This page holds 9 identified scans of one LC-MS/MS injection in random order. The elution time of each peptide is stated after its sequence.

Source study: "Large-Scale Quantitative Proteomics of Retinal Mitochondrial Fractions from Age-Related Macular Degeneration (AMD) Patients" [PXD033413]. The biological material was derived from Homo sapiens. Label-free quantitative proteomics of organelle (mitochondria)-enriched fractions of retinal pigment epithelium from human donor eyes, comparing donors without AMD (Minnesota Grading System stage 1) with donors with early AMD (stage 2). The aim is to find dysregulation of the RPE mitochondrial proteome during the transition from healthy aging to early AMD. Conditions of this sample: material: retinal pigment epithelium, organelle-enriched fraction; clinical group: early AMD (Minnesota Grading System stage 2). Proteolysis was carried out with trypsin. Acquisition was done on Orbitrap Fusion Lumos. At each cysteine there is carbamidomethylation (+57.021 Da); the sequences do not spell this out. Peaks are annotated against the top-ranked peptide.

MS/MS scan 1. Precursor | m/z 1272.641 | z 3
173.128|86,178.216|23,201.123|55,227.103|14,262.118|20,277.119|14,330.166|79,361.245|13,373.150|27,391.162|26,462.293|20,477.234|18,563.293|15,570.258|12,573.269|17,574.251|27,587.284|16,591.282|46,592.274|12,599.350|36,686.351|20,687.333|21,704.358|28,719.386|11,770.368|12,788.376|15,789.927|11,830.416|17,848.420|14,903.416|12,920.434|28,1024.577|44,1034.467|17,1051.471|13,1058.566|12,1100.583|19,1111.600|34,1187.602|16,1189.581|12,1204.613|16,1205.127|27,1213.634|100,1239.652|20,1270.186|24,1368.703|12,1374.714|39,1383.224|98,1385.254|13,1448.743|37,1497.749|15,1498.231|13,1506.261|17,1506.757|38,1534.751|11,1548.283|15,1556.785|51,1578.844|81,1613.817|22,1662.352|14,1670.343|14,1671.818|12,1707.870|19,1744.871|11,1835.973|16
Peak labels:
- y3 +TLK, 361.245
- y4 +T, 462.293
- y5 +H, 599.350
- y9, 1024.577
- y10 +S, 1111.600
- y11 +Q, 1239.652
- y12 +E, 1368.703
- y14 +PL, 1578.844
- y14^2, 789.927
- y15 +E, 1707.870
- y16 +K, 1835.973
- y19^2 +NHL, 1100.583
- y21^2 +PE, 1213.634
- y22^2 +I, 1270.186
- y24^2 +PE, 1383.224
- y25^2 +M, 1448.743
- y26^2 +D, 1506.261
- y27^2 +T, 1556.785
- y29^2 +NL, 1670.343
- b2 +TV, 201.123
- b3 +E, 330.166
- b4 +F, 477.234
- b5 +N, 591.282
- b6 +L, 704.358
- b8 +TD, 920.434
- b9 +M, 1051.471
- y21-H2O^2, 1204.613
- y21-NH3^2, 1205.127
- y24-NH3^2, 1374.714
- y26-NH3^2, 1497.749
- y27-NH3^2, 1548.283
- b5-H2O, 573.269
- b5-NH3, 574.251
- b6-H2O, 686.351
- b6-NH3, 687.333
- b7-NH3, 788.376
- b8-NH3, 903.416
- a2, 173.128
- internal PE, 227.103
- internal FN, 262.118
- internal EF, 277.119
- internal EFN-H2O, 373.150
- internal EFN, 391.162
- internal PTNIH, 563.293
- internal PENHLK, 719.386
- y26^2 13C, 1506.757
Leading candidate: TVEFNLTDMPEIPENHLKEPLEQSPTNIHTTLK
Probability: 99%
Eluted at 101.8 min

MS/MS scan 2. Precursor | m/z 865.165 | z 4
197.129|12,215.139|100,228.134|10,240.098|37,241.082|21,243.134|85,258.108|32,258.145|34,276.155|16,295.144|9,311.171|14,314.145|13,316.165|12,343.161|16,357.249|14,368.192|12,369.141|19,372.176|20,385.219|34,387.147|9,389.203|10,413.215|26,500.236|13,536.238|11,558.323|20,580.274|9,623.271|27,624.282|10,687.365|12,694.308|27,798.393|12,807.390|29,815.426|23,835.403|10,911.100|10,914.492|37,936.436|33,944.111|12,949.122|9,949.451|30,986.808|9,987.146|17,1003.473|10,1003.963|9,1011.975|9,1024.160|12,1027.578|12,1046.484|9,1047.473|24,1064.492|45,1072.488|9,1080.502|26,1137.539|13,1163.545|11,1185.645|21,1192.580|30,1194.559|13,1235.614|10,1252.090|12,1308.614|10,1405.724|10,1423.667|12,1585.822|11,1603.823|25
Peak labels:
- y2 +EK, 276.155
- y4 +ME, 536.238
- y5 +S, 623.271
- y6 +A, 694.308
- y7 +L, 807.390
- y8 +E, 936.436
- y9 +Q, 1064.492
- y10 +K, 1192.580
- y17^2, 1011.975
- y18^2 +H, 1080.502
- y21^2 +TEL, 1252.090
- y23^3 +DL, 911.100
- y24^3 +N, 949.122
- y25^3 +L, 986.808
- b2 +LE, 243.134
- b3 +E, 372.176
- b4 +Q, 500.236
- y2-H2O, 258.145
- y9-H2O, 1046.484
- y9-NH3, 1047.473
- a2, 215.139
- internal LN, 228.134
- internal EQ-H2O, 240.098
- internal EQ, 258.108
- internal LND, 343.161
- y25^3 13C, 987.146
Leading candidate: LEEQLNDLTELHQNEMTNLKQELASMEEK
Probability: 99%
Another precursor seems to contribute: AGGAGVPAFYTPTGYGTLVQEGGSPIK/3 at m/z 865.77, with b5 314.145, y3 357.249, b6 413.215, y6 558.323, y7 687.365, y8 815.426, y9 914.492, y10 1027.578, y12 1185.645, y14 1405.724, y16 1603.823
Eluted at 113.2 min

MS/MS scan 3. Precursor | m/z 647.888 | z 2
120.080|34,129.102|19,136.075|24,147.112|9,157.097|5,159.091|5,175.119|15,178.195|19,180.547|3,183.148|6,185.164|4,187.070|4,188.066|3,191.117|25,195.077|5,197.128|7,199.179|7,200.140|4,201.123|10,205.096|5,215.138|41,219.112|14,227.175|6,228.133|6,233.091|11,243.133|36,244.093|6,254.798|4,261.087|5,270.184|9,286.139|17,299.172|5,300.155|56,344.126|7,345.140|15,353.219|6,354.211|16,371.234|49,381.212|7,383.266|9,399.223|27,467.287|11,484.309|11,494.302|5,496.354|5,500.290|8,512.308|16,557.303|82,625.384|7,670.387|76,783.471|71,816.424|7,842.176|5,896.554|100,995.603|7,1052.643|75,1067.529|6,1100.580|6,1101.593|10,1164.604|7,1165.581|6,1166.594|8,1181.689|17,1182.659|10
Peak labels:
- y1 +R, 175.119
- y5, 557.303
- y6 +L, 670.387
- y7 +L, 783.471
- y8 +L, 896.554
- y10 +GV, 1052.643
- y11 +E, 1181.689
- b2 +IE, 243.133
- b3 +G, 300.155
- b4 +V, 399.223
- b5 +L, 512.308
- y3-NH3, 354.211
- b4-H2O, 381.212
- a2, 215.138
- a5, 484.309
- internal GV-CO, 129.102
- internal GV, 157.097
- internal EG, 187.070
- internal PV, 197.128
- internal LL-CO, 199.179
- internal LL, 227.175
- internal EGV, 286.139
- internal GVLL, 383.266
Leading candidate: IEGVLLLGEPVR
Probability: 99%
Eluted at 102.7 min

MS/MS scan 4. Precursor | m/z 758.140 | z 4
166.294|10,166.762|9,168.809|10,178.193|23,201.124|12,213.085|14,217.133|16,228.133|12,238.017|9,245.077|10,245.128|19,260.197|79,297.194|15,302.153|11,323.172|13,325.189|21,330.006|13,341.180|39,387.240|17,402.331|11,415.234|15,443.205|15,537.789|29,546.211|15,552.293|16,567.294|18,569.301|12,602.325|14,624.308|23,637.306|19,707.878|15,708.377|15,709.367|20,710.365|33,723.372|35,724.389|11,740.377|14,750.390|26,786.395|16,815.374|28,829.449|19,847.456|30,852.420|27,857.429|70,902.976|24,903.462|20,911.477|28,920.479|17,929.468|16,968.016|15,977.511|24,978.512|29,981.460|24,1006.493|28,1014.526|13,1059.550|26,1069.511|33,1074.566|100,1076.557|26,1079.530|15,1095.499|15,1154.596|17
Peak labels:
- y2 +LK, 260.197
- y7^2, 415.234
- y9 +TE, 1059.550
- y15^2, 847.456
- y16^2 +Q, 911.477
- y17^2 +I, 968.016
- b5, 567.294
- b6 +G, 624.308
- b7 +V, 723.372
- b8 +E, 852.420
- b9 +E, 981.460
- b10 +N, 1095.499
- b17^2, 929.468
- b22^3, 786.395
- y13-H2O^2, 724.389
- y16-NH3^2, 902.976
Leading candidate: HVTTQGVEENIQEVVGHITEGVCRPLK
Probability: 99%
Eluted at 112.7 min

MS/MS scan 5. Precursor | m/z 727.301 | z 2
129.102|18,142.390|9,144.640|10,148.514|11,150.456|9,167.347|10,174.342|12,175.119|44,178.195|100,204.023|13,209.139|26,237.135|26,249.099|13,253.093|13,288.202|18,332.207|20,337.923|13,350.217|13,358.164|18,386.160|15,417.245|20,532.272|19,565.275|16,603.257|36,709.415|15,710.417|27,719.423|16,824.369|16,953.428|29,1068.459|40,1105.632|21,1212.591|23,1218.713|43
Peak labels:
- y1 +R, 175.119
- y2 +I, 288.202
- y3 +E, 417.245
- y4 +D, 532.272
- y6 +YE, 824.369
- y7 +E, 953.428
- y8 +D, 1068.459
- y9^2 +H, 603.257
- b2 +(-17.03)-QH, 249.099
- b3 +H, 386.160
- a3, 358.164
Leading candidate: (-17.03)-QHHDEYEDEIR
Probability: 99%
Eluted at 26.1 min

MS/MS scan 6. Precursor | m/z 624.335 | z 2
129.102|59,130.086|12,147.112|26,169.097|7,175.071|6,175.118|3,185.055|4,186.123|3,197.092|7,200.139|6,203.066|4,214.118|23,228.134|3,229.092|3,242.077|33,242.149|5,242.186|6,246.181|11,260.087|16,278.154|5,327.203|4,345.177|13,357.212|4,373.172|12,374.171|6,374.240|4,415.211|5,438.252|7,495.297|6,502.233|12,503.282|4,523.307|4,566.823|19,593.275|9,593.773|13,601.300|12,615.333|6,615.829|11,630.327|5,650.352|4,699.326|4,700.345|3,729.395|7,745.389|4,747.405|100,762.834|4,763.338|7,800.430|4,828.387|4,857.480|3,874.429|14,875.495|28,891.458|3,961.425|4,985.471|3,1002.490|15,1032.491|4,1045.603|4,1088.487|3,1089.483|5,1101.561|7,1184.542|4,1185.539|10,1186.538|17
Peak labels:
- y1 +K, 147.112
- y2 +V, 246.181
- y3 +Q, 374.240
- y4 +E, 503.282
- y5 +F, 650.352
- y6 +P, 747.405
- y7 +K, 875.495
- y7^2, 438.252
- y9 +GL, 1045.603
- y9^2, 523.307
- y10^2 +S, 566.823
- b2 +DS, 203.066
- b3 +G, 260.087
- b4 +L, 373.172
- b7 +KPF, 745.389
- b8 +E, 874.429
- b9 +Q, 1002.490
- b10 +V, 1101.561
- y1-H2O, 129.102
- y1-NH3, 130.086
- y3-NH3, 357.212
- y6-H2O, 729.395
- y7-H2O, 857.480
- b2-H2O, 185.055
- b3-H2O, 242.077
- b9-NH3, 985.471
- a2, 175.071
- a4, 345.177
- precursor-H2O^2, 615.333
- precursor-NH3^2, 615.829
- internal QV-CO, 200.139
- internal QV, 228.134
- internal LK, 242.186
- internal PFE, 374.171
- internal PFEQ, 502.233
- internal PFEQV, 601.300
Leading candidate: DSGLKPFEQVK
Probability: 99%
Eluted at 41.0 min

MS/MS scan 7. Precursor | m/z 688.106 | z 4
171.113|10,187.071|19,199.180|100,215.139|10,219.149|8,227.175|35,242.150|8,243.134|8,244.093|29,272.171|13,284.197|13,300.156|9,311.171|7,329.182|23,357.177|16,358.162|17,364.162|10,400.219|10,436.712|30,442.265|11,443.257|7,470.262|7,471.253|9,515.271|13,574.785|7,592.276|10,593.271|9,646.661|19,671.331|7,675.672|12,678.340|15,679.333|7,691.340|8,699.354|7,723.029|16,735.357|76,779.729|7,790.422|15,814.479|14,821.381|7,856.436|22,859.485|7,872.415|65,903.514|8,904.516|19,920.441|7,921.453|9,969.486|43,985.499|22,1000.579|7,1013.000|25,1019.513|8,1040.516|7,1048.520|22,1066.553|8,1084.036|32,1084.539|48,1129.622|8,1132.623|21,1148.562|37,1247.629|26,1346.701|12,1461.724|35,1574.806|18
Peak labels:
- y2 +PR, 272.171
- y4 +GW, 515.271
- y5 +Y, 678.340
- y6 +G, 735.357
- y7 +H, 872.415
- y7^2, 436.712
- y8 +L, 985.499
- y9 +Y, 1148.562
- y9^2, 574.785
- y10 +V, 1247.629
- y11 +V, 1346.701
- y12 +D, 1461.724
- y13 +I, 1574.806
- y14^2 +H, 856.436
- y16^2 +PE, 969.486
- y16^3, 646.661
- y17^2 +S, 1013.000
- y17^3, 675.672
- y18^2 +A, 1048.520
- y18^3, 699.354
- y19^2 +A, 1084.036
- y19^3, 723.029
- y21^3 +GI, 779.729
- b2 +IL, 227.175
- b3 +G, 284.197
- b5 +EG, 470.262
- a2, 199.180
- a5, 442.265
- internal LG, 171.113
- internal GE, 187.071
- internal GIA, 242.150
- internal GEG, 244.093
- internal LGE, 300.156
- internal LGEG, 357.177
- internal PEH, 364.162
- internal PEHID, 592.276
- internal PEHIDV, 691.340
- y19^2 13C, 1084.539
Leading candidate: ILGEGIAASPEHIDVVYLHGYGWPR
Probability: 99%
Eluted at 110.8 min

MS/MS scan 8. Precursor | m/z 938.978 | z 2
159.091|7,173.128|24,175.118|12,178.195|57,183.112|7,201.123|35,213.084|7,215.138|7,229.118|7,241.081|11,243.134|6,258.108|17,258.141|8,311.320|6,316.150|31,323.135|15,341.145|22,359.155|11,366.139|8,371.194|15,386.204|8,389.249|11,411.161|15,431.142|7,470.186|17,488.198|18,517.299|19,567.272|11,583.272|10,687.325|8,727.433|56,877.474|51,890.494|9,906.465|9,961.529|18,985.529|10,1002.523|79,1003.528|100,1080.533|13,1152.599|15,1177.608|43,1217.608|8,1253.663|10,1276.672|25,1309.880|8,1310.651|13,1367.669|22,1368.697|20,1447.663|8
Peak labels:
- y4, 517.299
- y6 +PI, 727.433
- y7 +Y, 890.494
- y8 +A, 961.529
- y10 +SE, 1177.608
- y11 +V, 1276.672
- b3 +ETQ, 359.155
- b4 +E, 488.198
- y2-NH3, 258.141
- y3-H2O, 386.204
- b2-H2O, 213.084
- b3-H2O, 341.145
- b4-H2O, 470.186
- b5-H2O, 583.272
- internal VSE, 316.150
- internal QEL, 371.194
Leading candidate: ETQELVSEAYPILEQK
Probability: 99%
Eluted at 91.3 min

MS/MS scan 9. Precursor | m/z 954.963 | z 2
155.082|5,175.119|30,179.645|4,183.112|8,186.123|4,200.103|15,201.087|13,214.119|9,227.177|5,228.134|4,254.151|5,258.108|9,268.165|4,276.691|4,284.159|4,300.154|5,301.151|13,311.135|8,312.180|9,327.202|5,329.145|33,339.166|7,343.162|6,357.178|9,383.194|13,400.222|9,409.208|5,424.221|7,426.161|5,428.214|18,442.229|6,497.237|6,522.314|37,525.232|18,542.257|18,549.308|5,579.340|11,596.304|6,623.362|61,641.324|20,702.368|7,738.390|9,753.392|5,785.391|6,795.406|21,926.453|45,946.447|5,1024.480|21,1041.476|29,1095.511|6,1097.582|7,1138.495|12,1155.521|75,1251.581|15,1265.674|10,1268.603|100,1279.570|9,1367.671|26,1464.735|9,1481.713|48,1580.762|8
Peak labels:
- y1 +R, 175.119
- y2 +H, 312.180
- y4 +PL, 522.314
- y5 +T, 623.362
- y6 +D, 738.390
- y7 +G, 795.406
- y8 +M, 926.453
- y9 +D, 1041.476
- y10 +N, 1155.521
- y11 +L, 1268.603
- y12 +V, 1367.671
- y13 +N, 1481.713
- b3 +AGA, 200.103
- b4 +E, 329.145
- b5 +V, 428.214
- b6 +N, 542.257
- b7 +V, 641.324
- y10-NH3, 1138.495
- y11-NH3, 1251.581
- b4-H2O, 311.135
- b6-NH3, 525.232
- a4, 301.151
- precursor-NH3^2, 946.447
- internal VN-CO, 186.123
- internal AE, 201.087
- internal VN, 214.119
- internal LN, 228.134
- internal GAE, 258.108
- internal AEV, 300.154
- internal NVL, 327.202
- internal EVN, 343.162
- internal GAEV, 357.178
- internal EVNV, 442.229
Leading candidate: AGAEVNVLNDMGDTPLHR
Probability: 99%
Eluted at 73.3 min